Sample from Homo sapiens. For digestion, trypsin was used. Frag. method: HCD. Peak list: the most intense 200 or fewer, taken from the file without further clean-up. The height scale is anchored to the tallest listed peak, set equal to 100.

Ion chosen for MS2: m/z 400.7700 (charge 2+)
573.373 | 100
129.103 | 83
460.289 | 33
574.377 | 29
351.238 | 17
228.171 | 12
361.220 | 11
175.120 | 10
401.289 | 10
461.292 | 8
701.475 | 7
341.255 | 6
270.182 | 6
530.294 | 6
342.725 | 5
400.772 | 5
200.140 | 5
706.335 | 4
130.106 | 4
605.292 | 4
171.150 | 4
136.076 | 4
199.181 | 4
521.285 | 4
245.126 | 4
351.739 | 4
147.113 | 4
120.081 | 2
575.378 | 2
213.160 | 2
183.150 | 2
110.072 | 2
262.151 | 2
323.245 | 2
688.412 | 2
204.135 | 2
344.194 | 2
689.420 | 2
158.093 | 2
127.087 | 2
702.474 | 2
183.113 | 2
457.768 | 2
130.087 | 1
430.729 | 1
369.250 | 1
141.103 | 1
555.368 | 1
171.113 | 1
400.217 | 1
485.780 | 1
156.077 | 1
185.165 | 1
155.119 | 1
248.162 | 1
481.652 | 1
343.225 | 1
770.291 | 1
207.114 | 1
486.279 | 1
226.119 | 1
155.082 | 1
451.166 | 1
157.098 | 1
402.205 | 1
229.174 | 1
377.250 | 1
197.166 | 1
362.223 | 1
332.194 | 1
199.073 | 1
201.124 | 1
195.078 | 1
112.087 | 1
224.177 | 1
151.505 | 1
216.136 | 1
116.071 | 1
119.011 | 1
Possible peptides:
- VKLVVSR (prob. 0.90)
Chemical formula: C36H69N11O9; Theoretical neutral mass: 799.5280 Da; Mass error: -3.2 ppm; Share of listed intensity explained: 59%; Bond coverage: 6 of 6; Neutral mass: 799.525 Da; Stretches of unproven order: none
Marked peaks:
immonium R-NH3	112.087
y1-NH3	158.093
y1	175.120
LV-CO internal	185.165
LV internal	213.160
b2	228.171
b2 iso1	229.174
y2-NH3	245.126
y2	262.151
b3-H2O	323.245
b3	341.255
y6-NH3++	342.725
y6-NH3++ iso1	343.225
y3-NH3	344.194
y6++	351.238
y6++ iso1	351.739
y3	361.220
y3 iso1	362.223
precursor++	400.772
y4	460.289
y4 iso1	461.292
y5	573.373
y5 iso1	574.377
y5 iso2	575.378
y6	701.475
y6 iso1	702.474